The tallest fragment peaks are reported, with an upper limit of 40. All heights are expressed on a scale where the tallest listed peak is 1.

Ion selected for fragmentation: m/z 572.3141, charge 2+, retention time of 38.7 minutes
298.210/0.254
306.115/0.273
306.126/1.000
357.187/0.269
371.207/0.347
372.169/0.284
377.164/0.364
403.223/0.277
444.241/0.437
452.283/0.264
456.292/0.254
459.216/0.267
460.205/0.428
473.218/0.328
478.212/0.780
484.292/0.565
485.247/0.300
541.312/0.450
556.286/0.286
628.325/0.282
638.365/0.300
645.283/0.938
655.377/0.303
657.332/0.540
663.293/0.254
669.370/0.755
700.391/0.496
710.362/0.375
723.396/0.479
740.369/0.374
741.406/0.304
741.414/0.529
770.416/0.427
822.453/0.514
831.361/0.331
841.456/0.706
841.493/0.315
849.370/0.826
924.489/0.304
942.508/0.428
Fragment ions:
m/z 403.223: y4+
m/z 700.391: y7+ +PVT
m/z 444.241: b5+
m/z 741.414: b8+ +PVT
m/z 723.396: b8-H2O+
Sequences that fit: {"TTGALPVTVVGE": 0.45}

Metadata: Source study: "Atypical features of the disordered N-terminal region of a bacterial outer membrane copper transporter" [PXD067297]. This one is from Caulobacter vibrioides NA1000. Recorded for this sample: strain: NA1000; medium: PYE. Peptides were generated by digestion with trypsin. Mass spectrometer: timsTOF Pro.